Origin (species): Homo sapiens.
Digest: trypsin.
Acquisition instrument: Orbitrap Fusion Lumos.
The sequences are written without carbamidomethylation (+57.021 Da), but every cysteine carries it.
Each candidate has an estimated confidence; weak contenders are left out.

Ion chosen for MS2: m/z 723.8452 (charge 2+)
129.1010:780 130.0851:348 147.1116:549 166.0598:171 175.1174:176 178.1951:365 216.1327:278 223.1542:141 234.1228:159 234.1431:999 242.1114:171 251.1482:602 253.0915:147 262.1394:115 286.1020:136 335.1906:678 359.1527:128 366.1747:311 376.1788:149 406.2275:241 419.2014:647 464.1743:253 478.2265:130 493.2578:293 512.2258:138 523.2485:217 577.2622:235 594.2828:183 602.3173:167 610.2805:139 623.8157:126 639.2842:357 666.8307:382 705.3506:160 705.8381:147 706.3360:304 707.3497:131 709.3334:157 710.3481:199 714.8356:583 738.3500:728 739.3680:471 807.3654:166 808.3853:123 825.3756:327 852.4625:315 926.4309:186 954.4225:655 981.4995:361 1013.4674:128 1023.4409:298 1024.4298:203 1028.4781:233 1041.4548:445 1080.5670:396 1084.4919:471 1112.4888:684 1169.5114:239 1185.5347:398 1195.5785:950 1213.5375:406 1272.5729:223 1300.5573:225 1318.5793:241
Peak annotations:
234.1431: y2
129.1010: y1-H2O
738.3500: b6
1112.4888: b10
335.1906: y3
954.4225: b8
419.2014: b3
714.8356: precursor-H2O++
147.1116: y1
1084.4919: a10
1041.4548: b9
1213.5375: b11
639.2842: b5
130.0851: y1-NH3
825.3756: b7
1023.4409: b9-H2O
493.2578: y5
216.1327: y2-H2O
406.2275: y4
1028.4781: y10
1300.5573: b12
1272.5729: y12-H2O
1024.4298: b9-NH3
926.4309: a8
807.3654: b7-H2O
709.3334: y7
512.2258: b9-H2O++
Top candidate: RFDGYVSESATSK (prob. 99%)
Mods: none | Formula: C62H95N17O23 | Theoretical neutral mass: 1445.6787 Da | Mass error: -2.0 ppm | Explained intensity: 55% | Bonds covered: 9 of 12 | Measured neutral mass: 1445.676 Da | Order not fixed by the main ion series: R1-D3, G4-Y5